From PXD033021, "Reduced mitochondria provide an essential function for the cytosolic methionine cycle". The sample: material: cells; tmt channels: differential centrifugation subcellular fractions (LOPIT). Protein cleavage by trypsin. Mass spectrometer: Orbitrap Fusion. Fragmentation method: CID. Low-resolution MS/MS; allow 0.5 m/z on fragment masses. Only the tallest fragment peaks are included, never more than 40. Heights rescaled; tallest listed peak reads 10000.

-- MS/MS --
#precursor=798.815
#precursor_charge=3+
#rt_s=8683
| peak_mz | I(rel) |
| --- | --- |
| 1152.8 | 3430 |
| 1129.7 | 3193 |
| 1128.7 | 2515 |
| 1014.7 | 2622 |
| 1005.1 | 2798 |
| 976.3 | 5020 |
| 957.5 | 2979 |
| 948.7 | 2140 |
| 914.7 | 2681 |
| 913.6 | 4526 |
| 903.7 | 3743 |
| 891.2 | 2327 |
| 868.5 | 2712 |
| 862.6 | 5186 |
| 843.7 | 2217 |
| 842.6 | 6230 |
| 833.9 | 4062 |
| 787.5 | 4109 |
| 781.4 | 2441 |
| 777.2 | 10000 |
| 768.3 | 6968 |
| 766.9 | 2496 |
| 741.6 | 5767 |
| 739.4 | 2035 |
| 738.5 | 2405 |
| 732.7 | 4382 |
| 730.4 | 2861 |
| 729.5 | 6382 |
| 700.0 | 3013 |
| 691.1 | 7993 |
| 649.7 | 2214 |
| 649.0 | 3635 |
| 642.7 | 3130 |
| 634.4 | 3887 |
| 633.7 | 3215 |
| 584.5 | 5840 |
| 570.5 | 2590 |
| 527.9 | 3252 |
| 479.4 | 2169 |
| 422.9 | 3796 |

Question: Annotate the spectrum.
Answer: 642.7 -> y6, 729.5 -> y7, 842.6 -> y8, 913.6 -> y9, 1014.7 -> y10, 1128.7 -> y11, 422.9 -> b5(2+), 957.5 -> b6, 479.4 -> b6(2+), 527.9 -> b7(2+), 584.5 -> b8(2+), 691.1 -> b10(2+), 741.6 -> b11(2+), 777.2 -> b12(2+), 833.9 -> b13(2+), 730.4 -> y7 isotope, 843.7 -> y8 isotope, 914.7 -> y9 isotope

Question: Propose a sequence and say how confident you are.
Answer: [TMT6plex]-SLREEIPIVNTALSAAILVR [99%]

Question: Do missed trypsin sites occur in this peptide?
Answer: After R3; 1 in total.

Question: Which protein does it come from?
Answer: EF-hand domain-containing protein (PAPYR_11849, A0ABQ8U2Y1), residues 136 to 155.

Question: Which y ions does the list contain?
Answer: y6, y7, y8, y9, y10 and y11.

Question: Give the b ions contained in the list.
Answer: b5, b6, b7, b8, b10, b11, b12 and b13.